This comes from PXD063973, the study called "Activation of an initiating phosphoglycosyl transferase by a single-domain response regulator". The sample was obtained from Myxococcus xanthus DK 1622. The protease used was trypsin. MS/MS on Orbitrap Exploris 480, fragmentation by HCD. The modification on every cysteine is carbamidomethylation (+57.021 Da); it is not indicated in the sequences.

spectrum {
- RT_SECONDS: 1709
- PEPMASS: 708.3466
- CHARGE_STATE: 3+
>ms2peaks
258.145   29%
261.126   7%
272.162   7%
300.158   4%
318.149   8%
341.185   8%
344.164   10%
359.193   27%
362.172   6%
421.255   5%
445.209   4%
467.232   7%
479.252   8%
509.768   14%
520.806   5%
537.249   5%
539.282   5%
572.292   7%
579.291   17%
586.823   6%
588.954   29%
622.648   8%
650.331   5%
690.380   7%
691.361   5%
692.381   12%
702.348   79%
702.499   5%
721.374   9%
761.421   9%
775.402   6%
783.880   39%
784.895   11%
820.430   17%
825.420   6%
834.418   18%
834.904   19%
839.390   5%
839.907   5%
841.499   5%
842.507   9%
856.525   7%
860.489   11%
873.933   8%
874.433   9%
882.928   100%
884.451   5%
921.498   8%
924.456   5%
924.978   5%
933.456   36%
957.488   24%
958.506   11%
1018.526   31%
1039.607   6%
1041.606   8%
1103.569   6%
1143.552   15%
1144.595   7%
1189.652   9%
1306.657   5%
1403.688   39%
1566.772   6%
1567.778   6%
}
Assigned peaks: y5 (579.29), y6 +L (692.38), y7 +Q (820.43), y8 +H (957.49), y8++ (479.25), y9 +W (1143.55), y9++ (572.29), y10 +Y (1306.66), y11 +P (1403.69), y11++ (702.35), y12 +Y (1566.77), y12++ (783.88), y13++ +T (834.42), y14++ +P (882.93), y15++ +T (933.46), b3 +SAV (258.15), b4 +T (359.19), y14-H2O++ (873.93), y15-H2O++ (924.46), b4-H2O (341.19), b6-H2O (539.28), internal YP (261.13), internal AVT (272.16), internal TPT (300.16), internal PTY-H2O (344.16), internal PTY (362.17), y14-H2O++ isotope (874.43), y12 isotope (1567.78)
Top hit: SAVTPTYPYWHQLGFAER (99%)
Formula: C100H139N25O27
Precursor error: -4.4 ppm
Share of listed intensity explained: 64%
Backbone bonds with an ion: 11 of 17
From protein: Oxidoreductase, aldo/keto reductase family (MXAN_7043, Q1CWR7)
Precursor neutral mass: 2122.018 Da
Order not fixed by the main ion series: S1-V3, G14-R18